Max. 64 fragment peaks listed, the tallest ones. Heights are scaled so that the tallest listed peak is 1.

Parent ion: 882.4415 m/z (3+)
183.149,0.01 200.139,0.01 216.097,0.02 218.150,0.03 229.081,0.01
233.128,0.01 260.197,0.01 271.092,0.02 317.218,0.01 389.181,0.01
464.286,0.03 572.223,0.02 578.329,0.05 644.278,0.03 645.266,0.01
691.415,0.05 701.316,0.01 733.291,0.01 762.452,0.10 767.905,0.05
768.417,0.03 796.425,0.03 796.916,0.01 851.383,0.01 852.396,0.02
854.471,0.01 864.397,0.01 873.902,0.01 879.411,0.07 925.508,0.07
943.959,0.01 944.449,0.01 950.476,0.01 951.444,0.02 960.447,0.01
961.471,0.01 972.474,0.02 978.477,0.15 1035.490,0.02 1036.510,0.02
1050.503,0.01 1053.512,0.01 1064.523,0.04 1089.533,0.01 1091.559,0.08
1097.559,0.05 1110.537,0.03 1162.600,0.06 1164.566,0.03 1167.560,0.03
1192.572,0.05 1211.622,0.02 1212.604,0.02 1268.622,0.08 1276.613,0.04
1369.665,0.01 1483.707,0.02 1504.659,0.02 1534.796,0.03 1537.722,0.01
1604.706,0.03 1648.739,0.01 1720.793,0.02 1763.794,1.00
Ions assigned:
b8 978.477
y7 762.452
y11 1268.622
b9 1091.559
y8 925.508
b7 879.411
b10 1162.600
y6 691.415
y5 578.329
y9 1097.559
y4 464.286
y2 218.150
b15 1720.793
y10 1211.622
b15-NH3^2 852.396
y13 1483.707
a8 950.476
y14-NH3 1537.722
y2-H2O 200.139
y3 317.218
y12 1369.665
Potential peptides:
#1 KVYTEEEVLANTGND[+57.0215]YALNFVAK: highly likely
Modified residues: carbamidomethylation on D15; Calculated monoisotopic mass: 2644.3021 Da; Error: +0.2 ppm; Bonds covered: 15 of 22; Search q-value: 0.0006; Source protein: Type I phosphodiesterase/nucleotide pyrophosphatase (Fjoh_0023, A5FP14); Position in protein: 427-449; Taxon: Flavobacterium johnsoniae; Neutral mass: 2644.303 Da

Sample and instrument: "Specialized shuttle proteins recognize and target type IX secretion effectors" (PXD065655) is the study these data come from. In terms of species, the sample is from Flavobacterium johnsoniae. Recorded for this sample: strain: CJ1827 (streptomycin-resistant derivative of ATCC 17061); material: cell lysate; medium: Casitone Yeast Extract (CYE); extract: anti-GFP co-immunoprecipitation after DSSO cross-linking. Proteolysis was carried out with trypsin. The instrument was Q Exactive Plus. Note that fragments of known charge are reported as if singly charged.